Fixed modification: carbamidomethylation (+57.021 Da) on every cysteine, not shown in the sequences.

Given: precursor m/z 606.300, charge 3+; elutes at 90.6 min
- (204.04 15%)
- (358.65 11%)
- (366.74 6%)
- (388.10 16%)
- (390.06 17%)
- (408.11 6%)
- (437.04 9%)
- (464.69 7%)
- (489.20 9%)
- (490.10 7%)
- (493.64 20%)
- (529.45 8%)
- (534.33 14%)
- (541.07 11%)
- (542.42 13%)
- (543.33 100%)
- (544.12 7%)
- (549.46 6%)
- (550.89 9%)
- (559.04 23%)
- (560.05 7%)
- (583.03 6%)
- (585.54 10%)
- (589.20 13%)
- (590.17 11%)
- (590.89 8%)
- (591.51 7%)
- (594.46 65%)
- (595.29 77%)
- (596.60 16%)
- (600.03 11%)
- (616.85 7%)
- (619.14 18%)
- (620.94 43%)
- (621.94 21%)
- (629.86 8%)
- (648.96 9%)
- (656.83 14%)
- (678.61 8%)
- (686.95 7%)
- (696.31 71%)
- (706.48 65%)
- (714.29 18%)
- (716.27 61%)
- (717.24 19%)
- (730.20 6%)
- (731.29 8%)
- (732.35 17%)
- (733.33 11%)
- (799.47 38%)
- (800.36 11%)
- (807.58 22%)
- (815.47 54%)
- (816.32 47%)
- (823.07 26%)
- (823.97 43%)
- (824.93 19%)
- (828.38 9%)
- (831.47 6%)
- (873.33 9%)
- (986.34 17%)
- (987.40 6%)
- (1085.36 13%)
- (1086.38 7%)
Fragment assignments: y6 = 716.27, y7 = 815.47, y14^2 = 823.97, b6 = 559.04, b14^2 = 807.58, y6 13C = 717.24, y3 = 390.06, y2 = 204.04, y6^2 = 358.65, b6-H2O = 541.07, b8 = 873.33, b8^2 = 437.04, y4 = 489.20, y10^2 = 629.86, b6 13C = 560.05, y7^2 = 408.11
Peptide call: GLSDGEWQQ[Deamidated]VLNVWGK 60%; GLSDGEWQQVLN[Deamidated]VWGK 25%; GLSDGEWQ[Deamidated]QVLNVWGK 10%
Measured neutral mass: 1815.878 Da

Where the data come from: The sample was digested using trypsin. The fragmentation method was CID. Fragment masses are of low resolution, good to about 0.5 m/z.